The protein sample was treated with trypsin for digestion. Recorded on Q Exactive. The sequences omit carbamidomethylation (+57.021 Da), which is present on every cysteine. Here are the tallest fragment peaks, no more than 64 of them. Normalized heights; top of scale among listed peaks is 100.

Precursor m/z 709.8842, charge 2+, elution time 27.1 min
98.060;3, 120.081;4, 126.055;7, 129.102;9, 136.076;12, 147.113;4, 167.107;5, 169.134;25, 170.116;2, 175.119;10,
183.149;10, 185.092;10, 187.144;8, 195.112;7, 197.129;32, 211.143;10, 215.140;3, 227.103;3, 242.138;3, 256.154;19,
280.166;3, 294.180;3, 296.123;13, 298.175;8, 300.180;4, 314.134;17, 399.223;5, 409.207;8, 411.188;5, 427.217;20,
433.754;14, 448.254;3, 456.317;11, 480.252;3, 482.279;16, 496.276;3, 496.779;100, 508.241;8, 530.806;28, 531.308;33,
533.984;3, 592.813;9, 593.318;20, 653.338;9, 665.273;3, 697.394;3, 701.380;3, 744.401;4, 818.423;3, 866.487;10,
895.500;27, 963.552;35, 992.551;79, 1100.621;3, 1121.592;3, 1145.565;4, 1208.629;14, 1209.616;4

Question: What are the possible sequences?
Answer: LPSEPPTSLPPQR (almost certain, 99%)

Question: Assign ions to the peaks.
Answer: y1 175.119, a2 183.149, internal PS 185.092, internal PP 195.112, b2 211.143, internal EP 227.103, b3-H2O 280.166, internal PSE-H2O 296.123, b3 298.175, internal PSE 314.134, a4 399.223, b4-H2O 409.207, internal PSEP 411.188, b4 427.217, y8++ 448.254, y4-NH3 480.252, internal PPTSL 496.276, y9++ 496.779, internal PSEPP 508.241, y12++ 653.338, y6 697.394, precursor-NH3++ 701.380, y8 895.500, y9 992.551, y10 1121.592, y11 1208.629

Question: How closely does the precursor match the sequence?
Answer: Calc. m/z 709.8855, error -1.9 ppm.